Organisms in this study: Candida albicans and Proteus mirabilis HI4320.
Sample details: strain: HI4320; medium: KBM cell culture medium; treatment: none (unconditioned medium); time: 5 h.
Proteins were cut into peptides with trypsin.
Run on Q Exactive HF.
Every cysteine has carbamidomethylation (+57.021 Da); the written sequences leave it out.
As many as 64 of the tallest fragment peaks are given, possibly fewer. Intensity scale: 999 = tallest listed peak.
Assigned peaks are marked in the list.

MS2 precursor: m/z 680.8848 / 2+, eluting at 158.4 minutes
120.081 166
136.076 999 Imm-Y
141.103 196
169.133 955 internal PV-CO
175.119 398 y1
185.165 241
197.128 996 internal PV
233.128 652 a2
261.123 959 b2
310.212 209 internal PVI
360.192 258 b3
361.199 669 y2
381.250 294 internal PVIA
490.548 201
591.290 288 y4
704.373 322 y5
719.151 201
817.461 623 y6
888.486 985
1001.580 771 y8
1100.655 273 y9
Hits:
#1 YPVIALITEWR, 99%
Theoretical neutral mass: 1359.7551 Da | Mass error: -0.0 ppm | Cleavages seen: 7 of 10 | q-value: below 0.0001 | Protein: CTP synthase (pyrG, B4EUF6) | Organism: Proteus mirabilis | Neutral mass: 1359.755 Da | Residues the ladder does not order: Y1-P2, I4-A5, T8-E9